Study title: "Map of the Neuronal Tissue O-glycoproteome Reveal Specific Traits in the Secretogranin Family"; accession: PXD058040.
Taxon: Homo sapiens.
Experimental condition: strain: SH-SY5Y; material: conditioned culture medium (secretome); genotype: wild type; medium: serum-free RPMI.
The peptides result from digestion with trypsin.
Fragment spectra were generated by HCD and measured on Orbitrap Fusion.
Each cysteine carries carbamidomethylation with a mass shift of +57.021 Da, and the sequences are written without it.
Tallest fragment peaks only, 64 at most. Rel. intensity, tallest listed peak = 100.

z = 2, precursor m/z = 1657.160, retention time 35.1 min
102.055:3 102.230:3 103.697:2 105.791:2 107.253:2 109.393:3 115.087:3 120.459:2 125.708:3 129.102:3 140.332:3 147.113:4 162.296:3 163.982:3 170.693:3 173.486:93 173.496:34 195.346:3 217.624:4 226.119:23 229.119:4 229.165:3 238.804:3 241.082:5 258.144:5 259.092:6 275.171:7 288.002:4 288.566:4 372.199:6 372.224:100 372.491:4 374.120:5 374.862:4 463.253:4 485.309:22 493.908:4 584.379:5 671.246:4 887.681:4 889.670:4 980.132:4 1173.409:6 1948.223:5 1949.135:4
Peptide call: EVEEDSEDEEMSEDEEDDSSGEEVVIPQK
P(correct): 60%
Not ruled out: none
Measured neutral mass: 3312.305 Da
Marked peaks: 102.055 a1; 129.102 y1-H2O; 147.113 y1; 229.119 b2; 258.144 y2-NH3; 275.171 y2; 372.224 y3; 374.120 internal-EED; 485.309 y4; 584.379 y5; 671.246 b6-H2O; 1173.409 b10-H2O